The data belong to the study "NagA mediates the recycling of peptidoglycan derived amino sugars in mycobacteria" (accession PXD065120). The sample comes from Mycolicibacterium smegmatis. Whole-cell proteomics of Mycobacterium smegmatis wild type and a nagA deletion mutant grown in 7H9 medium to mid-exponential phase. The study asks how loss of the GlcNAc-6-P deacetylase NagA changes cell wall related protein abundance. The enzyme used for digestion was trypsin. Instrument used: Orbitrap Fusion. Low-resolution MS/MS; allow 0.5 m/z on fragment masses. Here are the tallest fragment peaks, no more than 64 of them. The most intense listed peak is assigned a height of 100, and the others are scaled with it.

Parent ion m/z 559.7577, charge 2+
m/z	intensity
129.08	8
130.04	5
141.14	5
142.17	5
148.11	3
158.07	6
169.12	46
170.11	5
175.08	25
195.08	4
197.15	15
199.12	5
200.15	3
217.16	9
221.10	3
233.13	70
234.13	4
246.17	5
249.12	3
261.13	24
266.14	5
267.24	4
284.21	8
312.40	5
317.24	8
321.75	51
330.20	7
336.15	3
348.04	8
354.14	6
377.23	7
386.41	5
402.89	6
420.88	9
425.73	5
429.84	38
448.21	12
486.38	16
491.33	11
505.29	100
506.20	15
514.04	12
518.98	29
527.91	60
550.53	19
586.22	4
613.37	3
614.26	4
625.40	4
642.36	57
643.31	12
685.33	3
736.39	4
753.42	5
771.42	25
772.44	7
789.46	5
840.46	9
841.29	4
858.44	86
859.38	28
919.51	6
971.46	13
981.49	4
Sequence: M[Oxidation]LSEHGMAAR, probability 99%
PTMs: oxidation on M1
Molecular formula: C44H75N15O15S2
Precursor mass error: -0.0 ppm
Intensity explained: 67%
Bonds covered: 9 of 9
Species: Mycolicibacterium smegmatis
Precursor neutral mass: 1117.501 Da
Residues the ladder does not order: none
Annotated peaks:
- y5, 505.29
- y8, 858.44
- a2, 233.13
- y6, 642.36
- y6^2+, 321.75
- y8^2+, 429.84
- y8 M+1, 859.38
- y1, 175.08
- y7, 771.42
- b2, 261.13
- parent-H2O^2+, 550.53
- y9^2+, 486.38
- y5 M+1, 506.20
- y9, 971.46
- y4, 448.21
- y6 M+1, 643.31
- y8-H2O, 840.46
- y8-H2O^2+, 420.88
- b3, 348.04
- y3, 317.24
- y7 M+1, 772.44
- b3-H2O, 330.20
- y1-NH3, 158.07
- y2, 246.17
- y7-H2O, 753.42
- y6-NH3, 625.40
- b5, 614.26